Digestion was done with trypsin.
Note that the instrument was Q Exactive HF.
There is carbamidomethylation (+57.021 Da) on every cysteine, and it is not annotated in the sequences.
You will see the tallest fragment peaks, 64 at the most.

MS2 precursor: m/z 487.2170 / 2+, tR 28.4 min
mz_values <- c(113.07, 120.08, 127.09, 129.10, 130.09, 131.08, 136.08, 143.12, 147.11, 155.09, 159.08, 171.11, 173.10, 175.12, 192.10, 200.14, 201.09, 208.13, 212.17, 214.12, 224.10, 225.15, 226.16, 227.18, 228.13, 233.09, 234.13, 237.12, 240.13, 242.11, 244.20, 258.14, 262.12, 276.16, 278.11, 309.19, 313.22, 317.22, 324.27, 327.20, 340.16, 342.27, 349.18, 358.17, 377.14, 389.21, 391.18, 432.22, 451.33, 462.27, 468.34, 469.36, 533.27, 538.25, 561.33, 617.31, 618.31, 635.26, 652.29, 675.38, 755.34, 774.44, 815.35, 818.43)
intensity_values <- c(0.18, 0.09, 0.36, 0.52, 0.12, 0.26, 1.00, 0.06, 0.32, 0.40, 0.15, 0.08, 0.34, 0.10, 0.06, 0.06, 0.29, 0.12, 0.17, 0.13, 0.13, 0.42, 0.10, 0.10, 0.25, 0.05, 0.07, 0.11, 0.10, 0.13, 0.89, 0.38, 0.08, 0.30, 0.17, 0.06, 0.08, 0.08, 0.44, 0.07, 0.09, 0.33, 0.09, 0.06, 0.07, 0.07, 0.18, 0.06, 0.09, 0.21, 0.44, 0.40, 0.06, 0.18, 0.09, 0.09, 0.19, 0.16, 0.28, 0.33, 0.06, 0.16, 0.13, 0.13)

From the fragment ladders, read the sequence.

Precursor m/z 487.2170 at 2+ works out to 972.419 Da neutral mass.

y series, read from the C-terminus, beginning at water plus a proton (19.018):
y1 147.11: +128.09 = K
y2 276.16: +129.05 = E
y3 391.18: +115.02 = D
y4 538.25: +147.07 = F
y5 652.29: +114.04 = N
y6 815.35: +163.06 = Y
Difference between MH+ and the last y ion: 158.08 = a mass that would fit A + S, or G + T

Result: [158.08 Da]YNFDEK, incomplete where a mass is shown.

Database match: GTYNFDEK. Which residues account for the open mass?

GT accounts for the 158.08 gap (calc. 158.069).
Whole peptide: calculated 972.419 Da, measured 972.419.

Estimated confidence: 0.99
Labelled peaks:
* 147.11 = y1
* 276.16 = y2
* 391.18 = y3
* 538.25 = y4
* 652.29 = y5
* 815.35 = y6
* 159.08 = b2
* 130.09 = y1-NH3
* 258.14 = y2-H2O
* 635.26 = y5-NH3
* 131.08 = a2
* 377.14 = int. NFD
* 120.08 = Imm-F
* 136.08 = Imm-Y